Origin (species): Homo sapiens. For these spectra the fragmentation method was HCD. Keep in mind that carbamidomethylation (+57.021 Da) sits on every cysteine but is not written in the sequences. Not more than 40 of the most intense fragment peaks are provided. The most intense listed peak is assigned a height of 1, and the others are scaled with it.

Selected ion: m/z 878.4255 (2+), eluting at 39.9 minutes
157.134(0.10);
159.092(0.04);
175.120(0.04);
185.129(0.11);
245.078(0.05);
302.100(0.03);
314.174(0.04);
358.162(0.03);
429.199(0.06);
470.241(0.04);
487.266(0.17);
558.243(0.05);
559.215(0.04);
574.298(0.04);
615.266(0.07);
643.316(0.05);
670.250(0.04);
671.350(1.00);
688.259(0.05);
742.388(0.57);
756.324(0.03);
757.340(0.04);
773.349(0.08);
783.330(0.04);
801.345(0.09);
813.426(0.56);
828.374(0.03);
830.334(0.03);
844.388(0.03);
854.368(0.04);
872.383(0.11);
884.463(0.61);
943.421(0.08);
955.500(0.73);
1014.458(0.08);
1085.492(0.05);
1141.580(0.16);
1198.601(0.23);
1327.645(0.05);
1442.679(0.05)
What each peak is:
mz,ion
175.120,y1 +R
487.266,y5
574.298,y6 +S
671.350,y7 +P
742.388,y8 +A
813.426,y9 +A
884.463,y10 +A
955.500,y11 +A
1141.580,y12 +W
1198.601,y13 +G
1327.645,y14 +E
1442.679,y15 +D
185.129,b2 +AL
314.174,b3 +E
429.199,b4 +D
558.243,b5 +E
615.266,b6 +G
801.345,b7 +W
872.383,b8 +A
943.421,b9 +A
1014.458,b10 +A
1085.492,b11 +A
470.241,y5-NH3
783.330,b7-H2O
854.368,b8-H2O
157.134,a2
773.349,a7
844.388,a8
245.078,int(ED)
302.100,int(DEG)
358.162,int(LED)
159.092,immonium W
Top hit: ALEDEGWAAAAPSPGSAR (high)
Mods: none
Elemental formula: C75H114N22O27
Error: +8.0 ppm
Matched intensity: 95%
Bond coverage: 13 of 17
Protein match: Cdc42 effector protein 4 (CDC42EP4, Q9H3Q1)
Species: Homo sapiens
Residues the ladder does not order: A1-L2, P14-A17